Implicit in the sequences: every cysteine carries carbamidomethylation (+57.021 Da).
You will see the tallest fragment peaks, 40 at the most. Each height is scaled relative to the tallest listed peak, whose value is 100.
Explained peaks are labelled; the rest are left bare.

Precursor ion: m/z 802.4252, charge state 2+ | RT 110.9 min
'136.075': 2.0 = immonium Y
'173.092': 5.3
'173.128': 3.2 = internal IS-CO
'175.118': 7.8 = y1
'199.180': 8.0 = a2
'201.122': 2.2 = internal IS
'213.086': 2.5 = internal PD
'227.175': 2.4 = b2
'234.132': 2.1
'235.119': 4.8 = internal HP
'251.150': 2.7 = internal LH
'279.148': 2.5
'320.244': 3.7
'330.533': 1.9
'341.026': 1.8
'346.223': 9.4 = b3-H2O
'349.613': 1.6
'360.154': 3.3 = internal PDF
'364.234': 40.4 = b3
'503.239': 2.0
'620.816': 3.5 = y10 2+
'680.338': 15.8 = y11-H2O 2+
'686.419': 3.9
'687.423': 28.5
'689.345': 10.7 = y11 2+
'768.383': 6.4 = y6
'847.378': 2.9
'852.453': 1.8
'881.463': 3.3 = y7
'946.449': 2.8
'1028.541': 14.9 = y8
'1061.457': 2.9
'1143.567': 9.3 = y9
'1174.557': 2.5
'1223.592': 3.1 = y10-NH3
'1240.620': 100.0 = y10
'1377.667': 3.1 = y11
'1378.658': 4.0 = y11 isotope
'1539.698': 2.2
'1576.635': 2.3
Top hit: LLHPDFISYLTER, firm
Modified residues: none | Elemental formula: C75H114N18O21 | Monoisotopic mass: 1602.8406 Da | Mass error: -3.0 ppm | Intensity explained: 79% | Bonds covered: 7 of 12 | From protein: Alpha-N-acetylgalactosaminide alpha-2,6-sialyltransferase 2 (ST6GALNAC2, Q9UJ37) | Neutral mass: 1602.836 Da | Order taken from the database: S8-E12

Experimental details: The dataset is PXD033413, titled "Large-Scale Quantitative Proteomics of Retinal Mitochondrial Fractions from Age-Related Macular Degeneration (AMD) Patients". Source organism: Homo sapiens. The peptides result from digestion with trypsin. Acquired on Orbitrap Fusion Lumos.